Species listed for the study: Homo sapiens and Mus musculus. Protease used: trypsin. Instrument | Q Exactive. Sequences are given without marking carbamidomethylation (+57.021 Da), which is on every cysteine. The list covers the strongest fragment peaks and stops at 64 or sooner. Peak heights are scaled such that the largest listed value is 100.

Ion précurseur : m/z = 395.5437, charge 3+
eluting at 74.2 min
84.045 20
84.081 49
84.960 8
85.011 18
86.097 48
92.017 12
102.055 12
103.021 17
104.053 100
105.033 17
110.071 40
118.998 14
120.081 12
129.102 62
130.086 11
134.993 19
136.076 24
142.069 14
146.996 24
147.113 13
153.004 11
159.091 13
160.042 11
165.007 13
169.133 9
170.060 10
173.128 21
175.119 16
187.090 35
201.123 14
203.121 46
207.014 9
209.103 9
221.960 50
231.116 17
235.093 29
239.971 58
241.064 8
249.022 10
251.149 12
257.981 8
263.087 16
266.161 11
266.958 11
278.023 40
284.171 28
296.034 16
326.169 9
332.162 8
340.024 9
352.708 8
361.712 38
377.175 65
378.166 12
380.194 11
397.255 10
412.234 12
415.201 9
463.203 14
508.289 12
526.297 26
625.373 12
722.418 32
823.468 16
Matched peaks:
147.113 y1
284.171 y2
397.255 y3
526.297 y4
722.418 y6
361.712 y6++
823.468 y7
412.234 y7++
263.087 b2
463.203 b4
129.102 y1-H2O
130.086 y1-NH3
266.161 y2-H2O
508.289 y4-H2O
352.708 y6-H2O++
235.093 a2
326.169 PVE internal
332.162 MVT internal
380.194 ELH internal
84.045 immonium E-H2O
84.081 immonium K-NH3
86.097 immonium L/I
102.055 immonium E
104.053 immonium M
110.071 immonium H
Proposed peptide: MMVTPVELHK 99%
Theoretical neutral mass: 1183.6093 Da
Mass error: -0.1 ppm
Share of listed intensity explained: 47%
Cleavages seen: 7 of 9
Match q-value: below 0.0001
Precursor neutral mass: 1183.609 Da
Stretches of unproven order: P5-V6